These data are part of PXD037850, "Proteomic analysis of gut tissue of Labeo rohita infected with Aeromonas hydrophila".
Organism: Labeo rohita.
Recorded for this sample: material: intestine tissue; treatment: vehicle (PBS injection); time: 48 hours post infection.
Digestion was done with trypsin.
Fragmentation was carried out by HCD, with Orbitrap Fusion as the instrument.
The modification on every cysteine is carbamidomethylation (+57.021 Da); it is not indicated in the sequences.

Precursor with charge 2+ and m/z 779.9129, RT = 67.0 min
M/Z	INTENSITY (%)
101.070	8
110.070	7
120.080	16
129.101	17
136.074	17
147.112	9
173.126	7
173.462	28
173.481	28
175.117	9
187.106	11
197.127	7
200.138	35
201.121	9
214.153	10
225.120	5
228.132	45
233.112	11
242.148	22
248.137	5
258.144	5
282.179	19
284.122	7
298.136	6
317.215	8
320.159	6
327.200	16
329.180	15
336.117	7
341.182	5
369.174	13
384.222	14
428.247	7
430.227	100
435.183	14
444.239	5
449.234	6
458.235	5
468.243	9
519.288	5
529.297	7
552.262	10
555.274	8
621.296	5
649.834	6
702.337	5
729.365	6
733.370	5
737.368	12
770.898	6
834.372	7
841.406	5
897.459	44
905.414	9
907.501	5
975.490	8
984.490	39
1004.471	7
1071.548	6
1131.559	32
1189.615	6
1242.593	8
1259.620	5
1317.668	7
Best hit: VSLQFSPAEAVPGEK - high
PTMs: none; Chemical formula: C70H111N17O23; Calculated monoisotopic mass: 1557.8039 Da; Precursor error: +4.7 ppm; Bond coverage: 9 of 14
Explained peaks: 101.070: imm(Q), 120.080: imm(F), 129.101: y1-H2O, 147.112: y1, 187.106: b2, 258.144: y2-H2O, 282.179: b3-H2O, 284.122: int(PGE), 298.136: int(PAE), 329.180: int(SLQ), 369.174: int(PAEA), 428.247: b4, 430.227: y4, 449.234: y9++, 468.243: int(PAEAV), 529.297: y5, 729.365: y7, 770.898: prec-H2O++, 897.459: y9, 984.490: y10, 1131.559: y11, 1242.593: y12-NH3, 1259.620: y12